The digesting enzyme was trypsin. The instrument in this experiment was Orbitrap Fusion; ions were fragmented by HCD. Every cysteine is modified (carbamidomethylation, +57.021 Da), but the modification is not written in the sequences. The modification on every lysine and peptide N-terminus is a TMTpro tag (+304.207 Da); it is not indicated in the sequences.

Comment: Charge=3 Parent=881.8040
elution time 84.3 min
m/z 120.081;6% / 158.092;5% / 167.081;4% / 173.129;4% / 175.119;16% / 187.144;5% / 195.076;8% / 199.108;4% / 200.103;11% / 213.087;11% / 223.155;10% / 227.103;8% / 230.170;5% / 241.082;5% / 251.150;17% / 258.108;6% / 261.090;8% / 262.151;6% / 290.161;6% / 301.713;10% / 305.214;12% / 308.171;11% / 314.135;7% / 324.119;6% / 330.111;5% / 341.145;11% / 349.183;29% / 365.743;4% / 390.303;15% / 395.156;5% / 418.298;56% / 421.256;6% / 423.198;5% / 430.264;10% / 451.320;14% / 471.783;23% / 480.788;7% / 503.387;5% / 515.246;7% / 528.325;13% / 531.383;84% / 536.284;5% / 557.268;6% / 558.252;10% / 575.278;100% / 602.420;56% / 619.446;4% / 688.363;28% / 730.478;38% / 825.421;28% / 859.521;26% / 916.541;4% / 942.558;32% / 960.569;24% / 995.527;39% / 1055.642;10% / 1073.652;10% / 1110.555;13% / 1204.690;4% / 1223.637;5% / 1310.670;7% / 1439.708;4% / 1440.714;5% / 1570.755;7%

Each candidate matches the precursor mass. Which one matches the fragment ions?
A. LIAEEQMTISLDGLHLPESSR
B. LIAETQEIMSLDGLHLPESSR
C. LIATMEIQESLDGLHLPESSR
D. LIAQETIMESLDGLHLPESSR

D, i.e. LIAQETIMESLDGLHLPESSR. Matched b and y ions by option: 13 for A, 14 for B, 15 for C and 20 for D.

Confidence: firm, 99%
Peak assignments: y1-NH3 (158.092); y1 (175.119); PE-CO internal (199.108); AQ internal (200.103); LH-CO internal (223.155); PE internal (227.103); LH internal (251.150); QE internal (258.108); ME internal (261.090); y2 (262.151); cleaved tag (305.214); GLH internal (308.171); PES internal (314.135); y3 (349.183); a1 (390.303); b1 (418.298); GLHL internal (421.256); DGLH internal (423.198); a2 (503.387); b2 (531.383); y5-H2O (557.268); y5-NH3 (558.252); y5 (575.278); b3 (602.420); y6 (688.363); b4 (730.478); y7 (825.421); b5 (859.521); b6-H2O (942.558); b6 (960.569); y9 (995.527); b7-H2O (1055.642); b7 (1073.652); y10 (1110.555); b8 (1204.690); y11 (1223.637); y12 (1310.670); y13 (1439.708); y13 isotope (1440.714); y14 (1570.755)